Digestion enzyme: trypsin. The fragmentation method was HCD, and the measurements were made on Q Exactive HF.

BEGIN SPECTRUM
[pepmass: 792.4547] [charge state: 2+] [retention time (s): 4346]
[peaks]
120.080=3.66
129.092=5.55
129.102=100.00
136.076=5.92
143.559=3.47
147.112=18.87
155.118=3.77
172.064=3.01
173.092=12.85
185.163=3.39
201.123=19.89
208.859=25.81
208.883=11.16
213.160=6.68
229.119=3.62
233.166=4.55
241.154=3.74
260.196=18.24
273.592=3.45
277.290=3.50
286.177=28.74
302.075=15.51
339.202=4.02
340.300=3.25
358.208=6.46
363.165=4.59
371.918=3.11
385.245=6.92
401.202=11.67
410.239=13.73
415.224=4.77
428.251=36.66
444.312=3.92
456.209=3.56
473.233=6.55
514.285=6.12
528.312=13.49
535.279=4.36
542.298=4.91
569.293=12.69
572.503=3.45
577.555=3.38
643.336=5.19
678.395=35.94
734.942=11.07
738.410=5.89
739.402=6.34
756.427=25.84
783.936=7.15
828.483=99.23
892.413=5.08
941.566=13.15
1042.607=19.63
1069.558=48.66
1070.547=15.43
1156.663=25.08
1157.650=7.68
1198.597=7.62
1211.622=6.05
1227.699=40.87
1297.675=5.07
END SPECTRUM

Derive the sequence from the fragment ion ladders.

In neutral form, the 2+ precursor at m/z 792.4547 has a mass of 1582.895 Da.

y ladder as read from the C-terminus, with water plus a proton (19.018) as the base:
y1 147.112: +128.094 = K
y2 260.196: +113.084 = L/I
y4 444.312: +184.116 = a gap (could be A + L/I, in either order)
y? 828.483: +384.171 = an unread stretch
y? 941.566: +113.083 = L/I
y? 1042.607: +101.041 = T
y? 1156.663: +114.056 = N
y? 1227.699: +71.036 = A
From the end of the y ladder to the whole peptide (MH+): 356.20 = an unread stretch

From a start of one proton (1.007), the b ions read from the N-terminal end:
b2 229.119: +228.112 = a gap (could be D + L/I, or E + V, or M + P, in either order)
b4 428.251: +199.132 = a gap (could be A + K, in either order)
b5 542.298: +114.047 = N
b6 643.336: +101.038 = T
b7 756.427: +113.091 = L/I
b? 1211.622: +455.195 = an unread stretch
Final b -> MH+ less water: 354.27 = an unread stretch

From b 229.119, y 1227.699 and the neutral mass: 128.09 = K
From b 1211.622, y 444.312 and the neutral mass: 71.02 = A
From b 1211.622, y 260.196 and the neutral mass: 113.09 = L/I

Partial sequence: <228.112>KANTL<384.171>ALLK. L = Leu or Ile.

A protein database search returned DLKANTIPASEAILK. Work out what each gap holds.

DL accounts for the 228.112 gap (calc. 228.111).
PASE accounts for the 384.171 gap (calc. 384.164).
Calculated mass 1582.893 Da; observed 1582.895 Da.

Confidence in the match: 0.99
Peak annotations: 147.112 [y1], 260.196 [y2], 444.312 [y4], 828.483 [y8], 941.566 [y9], 1042.607 [y10], 1156.663 [y11], 1227.699 [y12], 678.395 [y13^2], 734.942 [y14^2], 229.119 [b2], 428.251 [b4], 542.298 [b5], 643.336 [b6], 756.427 [b7], 1211.622 [b12], 129.102 [y1-H2O], 339.202 [b3-H2O], 410.239 [b4-H2O], 738.410 [b7-H2O], 739.402 [b7-NH3], 201.123 [a2], 783.936 [prec-NH3^2], 401.202 [SEAI internal], 456.209 [PASEA internal], 569.293 [PASEAI internal]
Likely co-fragmented peptide: TAIVEPEGSILNGGPK [z=2] - 173.092 [b2], 286.177 [b3], 358.208 [y4], 385.245 [b4], 514.285 [b5]